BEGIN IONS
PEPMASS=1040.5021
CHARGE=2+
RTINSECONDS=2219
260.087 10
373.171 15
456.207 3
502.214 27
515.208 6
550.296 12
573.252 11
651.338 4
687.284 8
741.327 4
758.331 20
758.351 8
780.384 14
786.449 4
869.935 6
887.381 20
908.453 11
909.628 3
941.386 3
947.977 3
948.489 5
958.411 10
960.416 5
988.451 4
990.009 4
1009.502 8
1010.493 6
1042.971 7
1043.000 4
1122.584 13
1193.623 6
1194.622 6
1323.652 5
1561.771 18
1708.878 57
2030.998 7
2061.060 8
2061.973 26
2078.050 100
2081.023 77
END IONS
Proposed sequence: [Carbamidomethyl]-SDLEANAEALTQETDFLR (prob. 0.75); or something unlisted (prob. 0.25)
Neutral mass: 2078.990 Da
Fragment assignments: 260.09 is b2, 373.17 is b3, 502.21 is b4, 550.30 is y4, 573.25 is b5, 651.34 is y5, 687.28 is b6, 758.33 is b7, 780.38 is y6, 887.38 is b8, 908.45 is y7, 941.39 is b9-NH3, 958.41 is b9, 1009.50 is y8, 1122.58 is y9, 1193.62 is y10, 1194.62 is y10 iso1, 1561.77 is y14-NH3

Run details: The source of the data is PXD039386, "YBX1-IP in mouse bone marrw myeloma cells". Species: Mus musculus. Digestion: trypsin. These are CID spectra acquired on Q Exactive HF.